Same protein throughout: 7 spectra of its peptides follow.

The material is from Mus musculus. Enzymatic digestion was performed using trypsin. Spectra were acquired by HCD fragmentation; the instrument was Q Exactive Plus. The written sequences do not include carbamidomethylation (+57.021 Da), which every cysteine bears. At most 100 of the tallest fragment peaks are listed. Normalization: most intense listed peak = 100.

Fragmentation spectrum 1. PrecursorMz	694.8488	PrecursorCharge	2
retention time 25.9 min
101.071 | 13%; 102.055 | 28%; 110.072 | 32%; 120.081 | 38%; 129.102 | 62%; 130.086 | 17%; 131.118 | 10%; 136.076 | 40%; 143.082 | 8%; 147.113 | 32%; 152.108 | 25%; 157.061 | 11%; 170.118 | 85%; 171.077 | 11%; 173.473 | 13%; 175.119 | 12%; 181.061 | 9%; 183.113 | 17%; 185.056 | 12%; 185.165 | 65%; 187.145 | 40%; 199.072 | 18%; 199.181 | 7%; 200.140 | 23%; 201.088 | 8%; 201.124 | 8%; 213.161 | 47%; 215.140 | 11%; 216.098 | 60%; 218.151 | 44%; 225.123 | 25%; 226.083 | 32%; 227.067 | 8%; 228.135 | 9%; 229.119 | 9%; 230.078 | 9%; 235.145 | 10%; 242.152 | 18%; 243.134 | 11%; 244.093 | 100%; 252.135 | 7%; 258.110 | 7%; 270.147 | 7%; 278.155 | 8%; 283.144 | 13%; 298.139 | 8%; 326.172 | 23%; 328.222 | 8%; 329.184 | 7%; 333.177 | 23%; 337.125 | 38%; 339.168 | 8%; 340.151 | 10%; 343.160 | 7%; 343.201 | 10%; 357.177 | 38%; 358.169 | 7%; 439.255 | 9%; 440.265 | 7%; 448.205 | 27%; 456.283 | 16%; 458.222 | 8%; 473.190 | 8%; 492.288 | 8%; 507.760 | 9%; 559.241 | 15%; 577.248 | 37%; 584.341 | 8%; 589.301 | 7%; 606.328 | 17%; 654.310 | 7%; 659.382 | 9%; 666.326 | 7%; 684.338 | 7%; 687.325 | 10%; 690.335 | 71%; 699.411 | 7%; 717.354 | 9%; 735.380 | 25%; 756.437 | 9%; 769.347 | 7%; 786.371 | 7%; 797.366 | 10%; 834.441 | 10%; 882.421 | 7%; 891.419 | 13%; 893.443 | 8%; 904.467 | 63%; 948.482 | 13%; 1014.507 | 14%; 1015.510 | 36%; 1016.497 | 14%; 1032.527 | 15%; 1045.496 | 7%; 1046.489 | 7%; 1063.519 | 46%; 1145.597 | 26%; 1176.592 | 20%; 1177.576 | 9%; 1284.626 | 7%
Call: NELQK(+86.04)LEDDAK
Confidence: strong
Marked peaks:
ion	m/z
imm Q	101.07
imm E	102.06
y1-H2O	129.10
y1-NH3	130.09
y1	147.11
y2-H2O	200.14
y2-NH3	201.12
a2	216.10
y2	218.15
b2-H2O	226.08
b2-NH3	227.07
b2	244.09
a3	329.18
y3	333.18
b3-H2O	339.17
b3-NH3	340.15
b3	357.18
y4	448.21
internal LQK(+86.04)	456.28
internal LEDD	473.19
y8-H2O++	507.76
y5-H2O	559.24
y5	577.25
y6	690.34
y7	904.47
y8-H2O	1014.51
y8	1032.53

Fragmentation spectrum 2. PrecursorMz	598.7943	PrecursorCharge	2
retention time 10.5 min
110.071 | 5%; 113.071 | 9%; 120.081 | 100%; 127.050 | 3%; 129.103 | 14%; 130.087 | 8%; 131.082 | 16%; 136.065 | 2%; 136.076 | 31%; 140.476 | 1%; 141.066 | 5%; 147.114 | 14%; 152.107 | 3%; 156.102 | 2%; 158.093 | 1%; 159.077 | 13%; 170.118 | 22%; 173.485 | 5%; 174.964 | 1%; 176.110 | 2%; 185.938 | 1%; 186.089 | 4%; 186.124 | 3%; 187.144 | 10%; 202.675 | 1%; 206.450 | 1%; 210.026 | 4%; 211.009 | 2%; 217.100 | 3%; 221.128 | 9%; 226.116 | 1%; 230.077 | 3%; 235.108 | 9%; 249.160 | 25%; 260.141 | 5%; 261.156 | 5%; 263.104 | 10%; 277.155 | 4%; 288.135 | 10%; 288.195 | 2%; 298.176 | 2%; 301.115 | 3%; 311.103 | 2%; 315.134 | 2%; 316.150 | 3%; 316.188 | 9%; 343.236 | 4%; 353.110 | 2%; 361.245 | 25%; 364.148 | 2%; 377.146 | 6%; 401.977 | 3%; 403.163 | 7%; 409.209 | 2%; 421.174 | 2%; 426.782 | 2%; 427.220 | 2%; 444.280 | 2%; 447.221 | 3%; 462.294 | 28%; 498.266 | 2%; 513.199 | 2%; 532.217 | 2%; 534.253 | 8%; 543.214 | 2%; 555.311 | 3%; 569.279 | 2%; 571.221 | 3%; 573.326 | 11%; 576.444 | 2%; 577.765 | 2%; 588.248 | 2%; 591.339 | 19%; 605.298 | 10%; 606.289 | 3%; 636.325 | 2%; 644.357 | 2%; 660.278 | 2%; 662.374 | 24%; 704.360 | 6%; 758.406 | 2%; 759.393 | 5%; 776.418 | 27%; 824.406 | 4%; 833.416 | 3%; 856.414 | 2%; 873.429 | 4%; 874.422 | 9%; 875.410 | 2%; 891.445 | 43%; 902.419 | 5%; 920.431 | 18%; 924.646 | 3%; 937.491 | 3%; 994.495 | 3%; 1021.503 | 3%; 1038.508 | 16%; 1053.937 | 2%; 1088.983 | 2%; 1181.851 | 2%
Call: GTFDNAETK(+86.04)K
Confidence: strong
Marked peaks:
ion	m/z
imm F	120.08
y1-H2O	129.10
y1-NH3	130.09
a2	131.08
b2-H2O	141.07
y1	147.11
internal NA-CO	158.09
b2	159.08
internal NA	186.09
internal DN	230.08
internal FD-CO	235.11
internal FD	263.10
b3-H2O	288.14
internal TK(+86.04)-CO	288.20
internal TK(+86.04)-H2O	298.18
internal DNA	301.12
internal NAE	315.13
internal TK(+86.04)	316.19
y2-H2O	343.24
y2	361.25
internal FDN	377.15
b4-H2O	403.16
b4	421.17
y3-H2O	444.28
y3	462.29
y4-H2O	573.33
b6-H2O	588.25
y4	591.34
y5-H2O	644.36
y5	662.37
y6-H2O	758.41
y6-NH3	759.39
y6	776.42
y7-H2O	873.43
y7-NH3	874.42
y7	891.45
y8	1038.51

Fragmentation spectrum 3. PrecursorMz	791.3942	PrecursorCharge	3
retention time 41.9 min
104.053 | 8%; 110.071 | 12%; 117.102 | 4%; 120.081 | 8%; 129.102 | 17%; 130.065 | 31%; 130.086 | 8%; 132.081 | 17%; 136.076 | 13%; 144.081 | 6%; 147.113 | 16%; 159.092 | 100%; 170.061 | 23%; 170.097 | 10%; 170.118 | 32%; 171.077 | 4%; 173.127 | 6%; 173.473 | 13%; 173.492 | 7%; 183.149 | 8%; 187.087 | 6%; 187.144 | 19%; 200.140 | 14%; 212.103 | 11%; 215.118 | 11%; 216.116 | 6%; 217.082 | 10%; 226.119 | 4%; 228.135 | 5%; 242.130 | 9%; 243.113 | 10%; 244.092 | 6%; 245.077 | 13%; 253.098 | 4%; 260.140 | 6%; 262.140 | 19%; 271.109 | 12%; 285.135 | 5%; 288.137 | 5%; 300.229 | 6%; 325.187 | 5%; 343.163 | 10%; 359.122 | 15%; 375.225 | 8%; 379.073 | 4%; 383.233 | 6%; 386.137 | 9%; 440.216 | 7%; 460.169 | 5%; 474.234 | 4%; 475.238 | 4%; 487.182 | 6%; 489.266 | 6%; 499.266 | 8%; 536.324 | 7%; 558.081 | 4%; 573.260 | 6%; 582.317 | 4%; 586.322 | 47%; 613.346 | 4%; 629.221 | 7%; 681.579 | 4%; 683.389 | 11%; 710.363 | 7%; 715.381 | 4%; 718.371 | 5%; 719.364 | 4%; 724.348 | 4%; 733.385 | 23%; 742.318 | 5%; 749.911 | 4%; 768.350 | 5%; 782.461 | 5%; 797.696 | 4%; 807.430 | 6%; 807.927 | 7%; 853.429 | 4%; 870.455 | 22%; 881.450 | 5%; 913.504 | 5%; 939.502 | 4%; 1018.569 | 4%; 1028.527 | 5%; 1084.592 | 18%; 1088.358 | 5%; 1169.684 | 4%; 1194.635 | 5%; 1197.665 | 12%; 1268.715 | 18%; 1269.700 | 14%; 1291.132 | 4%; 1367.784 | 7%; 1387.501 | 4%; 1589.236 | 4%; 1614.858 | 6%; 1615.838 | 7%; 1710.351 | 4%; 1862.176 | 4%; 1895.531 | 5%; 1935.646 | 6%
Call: WTDENIDMVALK(+86.04)HFPNIDK
Confidence: strong
Marked peaks:
ion	m/z
imm M	104.05
imm H	110.07
imm F	120.08
y1-H2O	129.10
y1-NH3	130.09
y1	147.11
imm W	159.09
a2	260.14
y2	262.14
b2	288.14
internal PNI	325.19
internal NID	343.16
internal DEN	359.12
y3	375.23
internal PNID	440.22
internal TDEN	460.17
y4	489.27
internal K(+86.04)HF	499.27
internal ALK(+86.04)H	536.32
y5	586.32
b5-NH3	629.22
y6-H2O	715.38
y6	733.39
b6-NH3	742.32
y12++	749.91
y13++	807.43
y13++ isotope	807.93
y7-NH3	853.43
y7	870.46
y8	1084.59
y9	1197.67
y10	1268.72
y11	1367.78

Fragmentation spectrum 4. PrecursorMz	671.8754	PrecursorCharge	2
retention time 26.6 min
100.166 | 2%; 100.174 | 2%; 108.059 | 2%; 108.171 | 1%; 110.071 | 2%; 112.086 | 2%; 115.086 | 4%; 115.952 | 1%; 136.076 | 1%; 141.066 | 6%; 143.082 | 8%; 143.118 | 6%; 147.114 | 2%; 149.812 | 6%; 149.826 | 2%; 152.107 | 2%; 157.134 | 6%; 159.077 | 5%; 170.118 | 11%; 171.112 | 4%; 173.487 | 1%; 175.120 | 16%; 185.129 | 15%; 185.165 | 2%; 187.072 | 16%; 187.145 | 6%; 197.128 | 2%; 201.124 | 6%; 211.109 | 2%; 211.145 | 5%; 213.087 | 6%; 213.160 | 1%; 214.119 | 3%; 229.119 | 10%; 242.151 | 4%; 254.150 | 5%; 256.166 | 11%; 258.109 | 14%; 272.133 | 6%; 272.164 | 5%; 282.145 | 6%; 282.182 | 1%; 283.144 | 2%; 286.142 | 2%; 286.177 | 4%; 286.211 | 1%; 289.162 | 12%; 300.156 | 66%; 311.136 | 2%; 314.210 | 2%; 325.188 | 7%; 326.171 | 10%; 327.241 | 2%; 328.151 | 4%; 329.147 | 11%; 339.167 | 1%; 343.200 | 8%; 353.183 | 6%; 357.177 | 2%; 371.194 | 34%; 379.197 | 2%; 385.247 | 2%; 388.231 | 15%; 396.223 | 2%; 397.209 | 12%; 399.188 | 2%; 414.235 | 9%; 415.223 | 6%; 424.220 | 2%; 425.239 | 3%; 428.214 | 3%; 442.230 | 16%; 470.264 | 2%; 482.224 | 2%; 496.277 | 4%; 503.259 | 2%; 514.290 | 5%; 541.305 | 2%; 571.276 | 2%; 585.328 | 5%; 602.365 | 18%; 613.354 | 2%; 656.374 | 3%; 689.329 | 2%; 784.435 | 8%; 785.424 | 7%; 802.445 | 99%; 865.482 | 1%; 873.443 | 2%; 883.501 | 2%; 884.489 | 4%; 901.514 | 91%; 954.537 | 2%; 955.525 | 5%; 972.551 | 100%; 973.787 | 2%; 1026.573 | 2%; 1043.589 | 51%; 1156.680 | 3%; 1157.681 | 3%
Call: ADLAAVEAK(+86.04)VNR
Confidence: strong
Marked peaks:
ion	m/z
imm R-NH3	112.09
internal AA-CO	115.09
internal AA	143.08
internal AV-CO	143.12
internal LA-CO	157.13
a2	159.08
internal AV	171.11
y1	175.12
internal LA	185.13
b2	187.07
internal DL-CO	201.12
internal VN	214.12
internal DL	229.12
internal AAV	242.15
internal LAA	256.17
y2-NH3	272.13
a3	272.16
b3-H2O	282.15
internal AK(+86.04)	286.18
internal K(+86.04)V-CO	286.21
y2	289.16
b3	300.16
internal K(+86.04)V	314.21
a4	343.20
b4-H2O	353.18
b4	371.19
internal AK(+86.04)V	385.25
y3	388.23
internal EAK(+86.04)-H2O	397.21
a5	414.24
internal EAK(+86.04)	415.22
b5-H2O	424.22
b5	442.23
internal VEAK(+86.04)	514.29
b6	541.31
y4	602.37
y5-NH3	656.37
y6-H2O	784.44
y6-NH3	785.42
y6	802.45
y7-H2O	883.50
y7-NH3	884.49
y7	901.51
y8-H2O	954.54
y8	972.55
y9	1043.59
y10	1156.68
y10 isotope	1157.68

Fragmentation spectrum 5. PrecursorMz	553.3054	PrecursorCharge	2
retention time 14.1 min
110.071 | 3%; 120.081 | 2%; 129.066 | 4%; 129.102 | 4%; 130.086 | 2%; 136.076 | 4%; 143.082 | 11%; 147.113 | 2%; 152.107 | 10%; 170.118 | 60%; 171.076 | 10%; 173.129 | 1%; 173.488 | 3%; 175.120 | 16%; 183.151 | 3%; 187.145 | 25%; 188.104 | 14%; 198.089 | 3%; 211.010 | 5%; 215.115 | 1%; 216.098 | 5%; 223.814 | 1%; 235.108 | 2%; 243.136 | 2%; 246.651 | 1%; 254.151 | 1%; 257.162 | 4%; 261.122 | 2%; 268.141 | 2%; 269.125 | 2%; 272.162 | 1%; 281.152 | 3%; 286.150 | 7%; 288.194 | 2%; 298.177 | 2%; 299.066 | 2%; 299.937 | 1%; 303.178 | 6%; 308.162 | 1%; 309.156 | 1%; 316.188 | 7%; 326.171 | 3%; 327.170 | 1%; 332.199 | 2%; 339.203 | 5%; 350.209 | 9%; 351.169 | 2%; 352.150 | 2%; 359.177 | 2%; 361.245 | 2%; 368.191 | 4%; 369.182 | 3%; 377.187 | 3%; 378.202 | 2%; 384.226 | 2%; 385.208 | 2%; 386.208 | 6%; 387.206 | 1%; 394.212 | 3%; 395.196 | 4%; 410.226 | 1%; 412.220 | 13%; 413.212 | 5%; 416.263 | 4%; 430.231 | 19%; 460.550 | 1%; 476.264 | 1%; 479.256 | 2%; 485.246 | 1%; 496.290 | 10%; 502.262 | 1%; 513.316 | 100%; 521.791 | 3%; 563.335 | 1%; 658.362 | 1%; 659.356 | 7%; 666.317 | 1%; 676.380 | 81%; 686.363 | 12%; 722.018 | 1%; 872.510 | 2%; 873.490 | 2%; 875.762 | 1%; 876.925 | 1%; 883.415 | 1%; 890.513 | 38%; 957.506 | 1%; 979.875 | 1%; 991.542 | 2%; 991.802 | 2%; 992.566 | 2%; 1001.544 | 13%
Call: NTK(+86.04)YPIQR
Confidence: strong
Marked peaks:
ion	m/z
imm Y	136.08
y1	175.12
a2	188.10
b2-H2O	198.09
b2	216.10
y4++	257.16
internal YP	261.12
y2-NH3	286.15
internal TK(+86.04)-CO	288.19
internal TK(+86.04)-H2O	298.18
y2	303.18
internal TK(+86.04)	316.19
internal PIQ	339.20
internal K(+86.04)Y-CO	350.21
internal K(+86.04)Y	378.20
b3-H2O	412.22
y3	416.26
b3	430.23
y4	513.32
y5-NH3	659.36
y5	676.38
y6-NH3	873.49
y6	890.51

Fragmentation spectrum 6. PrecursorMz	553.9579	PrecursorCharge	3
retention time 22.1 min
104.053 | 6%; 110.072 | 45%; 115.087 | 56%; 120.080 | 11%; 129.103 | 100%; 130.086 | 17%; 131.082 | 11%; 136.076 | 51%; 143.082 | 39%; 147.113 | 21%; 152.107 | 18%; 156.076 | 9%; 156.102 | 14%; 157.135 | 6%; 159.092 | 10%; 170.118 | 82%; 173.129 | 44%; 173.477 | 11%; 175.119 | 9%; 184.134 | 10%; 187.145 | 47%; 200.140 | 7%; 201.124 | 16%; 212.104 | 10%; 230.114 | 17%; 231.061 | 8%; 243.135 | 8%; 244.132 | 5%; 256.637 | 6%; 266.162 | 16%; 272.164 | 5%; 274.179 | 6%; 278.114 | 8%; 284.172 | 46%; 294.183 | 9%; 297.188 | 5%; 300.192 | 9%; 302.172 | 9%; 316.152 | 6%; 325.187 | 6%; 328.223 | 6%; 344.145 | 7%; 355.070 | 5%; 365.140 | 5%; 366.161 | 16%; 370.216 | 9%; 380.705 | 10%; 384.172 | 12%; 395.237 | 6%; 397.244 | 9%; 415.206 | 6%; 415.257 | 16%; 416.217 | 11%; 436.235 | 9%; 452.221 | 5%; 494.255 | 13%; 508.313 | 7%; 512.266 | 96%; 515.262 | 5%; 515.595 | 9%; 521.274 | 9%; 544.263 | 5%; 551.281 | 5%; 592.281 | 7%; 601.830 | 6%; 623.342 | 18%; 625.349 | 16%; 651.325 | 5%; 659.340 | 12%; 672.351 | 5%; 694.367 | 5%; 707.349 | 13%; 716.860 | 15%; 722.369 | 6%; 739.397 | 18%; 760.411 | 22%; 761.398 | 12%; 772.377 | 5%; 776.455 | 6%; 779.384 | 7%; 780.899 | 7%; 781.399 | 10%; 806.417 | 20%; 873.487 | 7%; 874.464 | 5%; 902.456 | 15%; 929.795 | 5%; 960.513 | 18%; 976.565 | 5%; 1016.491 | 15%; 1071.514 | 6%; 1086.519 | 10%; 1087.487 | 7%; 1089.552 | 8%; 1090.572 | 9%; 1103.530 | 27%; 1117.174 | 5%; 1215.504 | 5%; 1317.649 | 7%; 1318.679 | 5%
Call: VKDDIESLHDK(+86.04)FK
Confidence: strong
Marked peaks:
ion	m/z
imm H	110.07
imm F	120.08
y1-H2O	129.10
y1-NH3	130.09
y1	147.11
y2	294.18
b3-H2O	325.19
y5++	380.71
y3	508.31
y9++	601.83
y4	623.34
y10++	659.34
y11++	716.86
y5	760.41
y12-NH3++	772.38
y12++	780.90
y12++ isotope	781.40
y6	873.49
y7	960.51
y8	1089.55
y10	1317.65

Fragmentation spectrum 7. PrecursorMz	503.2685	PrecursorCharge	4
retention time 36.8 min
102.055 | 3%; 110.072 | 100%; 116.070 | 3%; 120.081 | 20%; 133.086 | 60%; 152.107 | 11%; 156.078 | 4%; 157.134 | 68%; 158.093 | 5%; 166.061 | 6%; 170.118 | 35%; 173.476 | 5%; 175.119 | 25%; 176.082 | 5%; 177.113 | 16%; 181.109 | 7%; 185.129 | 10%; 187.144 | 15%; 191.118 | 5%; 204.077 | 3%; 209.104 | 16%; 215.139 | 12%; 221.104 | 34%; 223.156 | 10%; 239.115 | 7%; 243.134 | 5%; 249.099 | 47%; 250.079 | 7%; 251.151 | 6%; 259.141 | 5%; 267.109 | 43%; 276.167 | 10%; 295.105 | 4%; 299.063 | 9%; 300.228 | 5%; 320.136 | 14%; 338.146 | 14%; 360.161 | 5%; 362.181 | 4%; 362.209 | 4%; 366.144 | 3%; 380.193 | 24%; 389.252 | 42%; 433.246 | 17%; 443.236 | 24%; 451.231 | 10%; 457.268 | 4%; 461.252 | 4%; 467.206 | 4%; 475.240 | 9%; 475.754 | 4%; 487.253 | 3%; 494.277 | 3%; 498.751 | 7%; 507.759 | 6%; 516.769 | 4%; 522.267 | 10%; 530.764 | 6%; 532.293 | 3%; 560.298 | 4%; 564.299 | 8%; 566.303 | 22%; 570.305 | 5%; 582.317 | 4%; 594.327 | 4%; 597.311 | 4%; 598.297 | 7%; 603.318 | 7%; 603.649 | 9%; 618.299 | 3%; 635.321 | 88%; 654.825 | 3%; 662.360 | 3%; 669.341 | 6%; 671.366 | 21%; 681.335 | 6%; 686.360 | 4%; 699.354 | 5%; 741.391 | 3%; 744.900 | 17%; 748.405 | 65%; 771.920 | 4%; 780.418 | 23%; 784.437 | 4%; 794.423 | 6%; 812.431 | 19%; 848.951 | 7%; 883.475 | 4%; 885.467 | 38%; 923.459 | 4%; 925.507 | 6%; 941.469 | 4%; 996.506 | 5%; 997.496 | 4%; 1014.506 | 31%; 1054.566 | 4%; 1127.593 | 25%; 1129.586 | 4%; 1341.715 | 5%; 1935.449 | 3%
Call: ALEHAFK(+86.04)LEHIMDLTR
Confidence: strong
Marked peaks:
ion	m/z
imm E	102.06
imm H	110.07
imm F	120.08
a2	157.13
y1-NH3	158.09
y1	175.12
internal HA-CO	181.11
b2	185.13
internal LT-CO	187.14
internal HA	209.10
internal LT	215.14
internal HI-CO	223.16
internal EH-CO	239.12
internal LE	243.13
internal EH-H2O	249.10
internal HI	251.15
y2-NH3	259.14
internal EH	267.11
y2	276.17
internal EHA-H2O	320.14
internal EHA	338.15
internal IMD	360.16
internal LEH-H2O	362.18
internal FK(+86.04)	362.21
internal LEH	380.19
y3	389.25
internal AFK(+86.04)	433.25
y7++	443.24
b4	451.23
internal K(+86.04)LE	457.27
y4-NH3	487.25
a5	494.28
y8-H2O++	498.75
y8++	507.76
b5	522.27
y9++	564.30
y13+++	566.30
internal HAFK(+86.04)	570.31
internal K(+86.04)LEH	594.33
y5-NH3	618.30
y5	635.32
y10-H2O++	662.36
b6	669.34
y10++	671.37
y11++	744.90
y6	748.41
y12++	780.42
y13++	848.95
b7	883.48
y7	885.47
y8	1014.51
y9	1127.59
y10	1341.72

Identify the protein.
Cytoplasmic dynein 1 heavy chain 1 (Dync1h1, Q9JHU4).